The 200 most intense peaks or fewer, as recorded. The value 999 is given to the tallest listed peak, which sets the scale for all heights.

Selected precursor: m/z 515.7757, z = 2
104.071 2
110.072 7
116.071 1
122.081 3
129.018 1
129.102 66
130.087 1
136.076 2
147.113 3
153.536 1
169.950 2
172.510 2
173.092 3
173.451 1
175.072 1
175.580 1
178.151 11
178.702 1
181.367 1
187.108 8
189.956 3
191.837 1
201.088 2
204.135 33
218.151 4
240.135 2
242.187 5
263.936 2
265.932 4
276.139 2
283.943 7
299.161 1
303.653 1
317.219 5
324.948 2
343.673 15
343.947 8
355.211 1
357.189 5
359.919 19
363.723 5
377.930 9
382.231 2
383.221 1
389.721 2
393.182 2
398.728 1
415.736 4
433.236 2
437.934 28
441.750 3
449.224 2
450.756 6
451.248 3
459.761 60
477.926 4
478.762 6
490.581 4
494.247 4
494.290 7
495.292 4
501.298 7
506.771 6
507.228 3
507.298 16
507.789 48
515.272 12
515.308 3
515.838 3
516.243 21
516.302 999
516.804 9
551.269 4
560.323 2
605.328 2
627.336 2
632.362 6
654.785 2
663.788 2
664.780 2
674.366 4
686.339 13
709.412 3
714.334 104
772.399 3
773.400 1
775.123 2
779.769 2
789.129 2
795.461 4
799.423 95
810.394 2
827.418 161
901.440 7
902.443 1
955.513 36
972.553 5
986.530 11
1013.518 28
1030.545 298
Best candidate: AERHGYIKG
Confidence: near certain, 99%
Modified residues: none | Formula: C45H71N15O13 | Calculated mass: 1029.5356 Da | Precursor mass error: +1.2 ppm | Backbone bonds with an ion: 7 of 8 | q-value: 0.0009 | Species: Homo sapiens | Residues the ladder does not order: A1-E2
Identified fragments: 110.072 -> immonium H, 136.076 -> immonium Y, 173.092 -> a2, 187.108 -> y2-NH3, 201.088 -> b2, 204.135 -> y2, 276.139 -> b5++, 317.219 -> y3, 357.189 -> b3, 415.736 -> y7++, 494.247 -> b4, 506.771 -> precursor-H2O++, 551.269 -> b5, 674.366 -> y6, 686.339 -> a6, 714.334 -> b6, 799.423 -> a7, 810.394 -> b7-NH3, 827.418 -> b7, 955.513 -> b8, 1030.545 -> precursor

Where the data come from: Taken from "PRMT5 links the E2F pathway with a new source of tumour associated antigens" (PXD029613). The sample was obtained from Homo sapiens. HLA class I complexes immunoprecipitated with W6/32 antibody, eluted with acetic acid, peptides separated on ProSwift RP-1S into two pooled fractions (even/odd), label-free, Orbitrap Fusion Lumos. The sample: strain: HCT116; material: colon cancer cells. The peptides under study were measured in the absence of a protease digestion step. Instrument | Orbitrap Fusion Lumos.